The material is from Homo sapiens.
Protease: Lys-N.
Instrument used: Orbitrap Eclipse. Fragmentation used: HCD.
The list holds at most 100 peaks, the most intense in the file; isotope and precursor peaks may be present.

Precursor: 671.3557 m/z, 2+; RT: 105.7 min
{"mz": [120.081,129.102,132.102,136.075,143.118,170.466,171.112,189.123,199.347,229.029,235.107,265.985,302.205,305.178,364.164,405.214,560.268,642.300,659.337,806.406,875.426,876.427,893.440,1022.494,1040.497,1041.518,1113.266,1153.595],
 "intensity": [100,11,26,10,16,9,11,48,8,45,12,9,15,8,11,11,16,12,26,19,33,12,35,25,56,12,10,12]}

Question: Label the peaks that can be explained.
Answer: 132.102 y1 +L, 189.123 y2 +G, 302.205 y3 +L, 560.268 b5, 659.337 b6 +V, 806.406 b7 +F, 893.440 b8 +S, 1040.497 b9 +F, 1153.595 b10 +L, 171.112 y2-H2O, 875.426 b8-H2O, 1022.494 b9-H2O, 235.107 FS internal, 405.214 SFLG internal, 120.081 immonium F, 876.427 b8-H2O+i

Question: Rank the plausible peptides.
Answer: KESNTVFSFLGL
Probability correct: 0.99